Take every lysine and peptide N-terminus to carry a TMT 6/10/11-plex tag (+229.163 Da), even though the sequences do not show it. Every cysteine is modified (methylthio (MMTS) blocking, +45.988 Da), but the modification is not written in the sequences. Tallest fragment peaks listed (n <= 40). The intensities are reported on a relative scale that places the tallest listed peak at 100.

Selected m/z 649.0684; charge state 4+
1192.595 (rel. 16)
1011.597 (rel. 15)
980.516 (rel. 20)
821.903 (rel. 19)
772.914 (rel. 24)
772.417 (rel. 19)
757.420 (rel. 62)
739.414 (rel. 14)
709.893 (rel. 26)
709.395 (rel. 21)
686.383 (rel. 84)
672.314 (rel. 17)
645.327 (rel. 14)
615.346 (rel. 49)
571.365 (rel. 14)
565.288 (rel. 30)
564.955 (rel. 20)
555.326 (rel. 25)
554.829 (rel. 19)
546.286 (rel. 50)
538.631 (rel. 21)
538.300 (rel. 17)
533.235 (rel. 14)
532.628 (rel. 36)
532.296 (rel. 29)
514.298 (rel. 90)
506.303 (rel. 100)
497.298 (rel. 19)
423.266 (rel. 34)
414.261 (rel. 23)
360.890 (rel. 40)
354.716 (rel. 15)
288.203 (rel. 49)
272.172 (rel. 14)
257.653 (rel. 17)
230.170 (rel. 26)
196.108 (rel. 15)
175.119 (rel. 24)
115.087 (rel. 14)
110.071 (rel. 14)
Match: GNKS(ph)PSPPPDGS(ph)PAATPEIR (confidence 65%) / GNKSPS(ph)PPPDGS(ph)PAATPEIR (confidence 30%)
Protein: Myc box-dependent-interacting protein 1 (Bin1, O08539)
Organism: Mus musculus
Peak annotations for the first candidate: 175.12 y1 | 288.20 y2 | 514.30 y4 | 257.65 y4^2 | 615.35 y5 | 686.38 y6 | 757.42 y7 | 739.41 y7-H2O | 980.52 y10-H3PO4 | 1192.60 y12-H3PO4 | 645.33 y13-H3PO4^2 | 414.26 b4-H3PO4^2 | 1011.60 b6-H3PO4 | 506.30 b6-H3PO4^2 | 546.29 b6-H2O^2 | 554.83 b7-H3PO4^2 | 709.40 b10-H3PO4^2 | 230.17 cleaved tag | 555.33 b7-H3PO4^2 13C | 709.89 b10-H3PO4^2 13C

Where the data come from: The sample was obtained from Mus musculus. Experimental condition: strain: C57BL/6J; material: quadriceps muscle; extract: TiO2 phosphopeptide enrichment (acetyl-lysine flow-through); sex: male; mixed groups: young, aged, aged + Corylin, pooled reference. Digest: trypsin. Spectrometer: Orbitrap Fusion Lumos.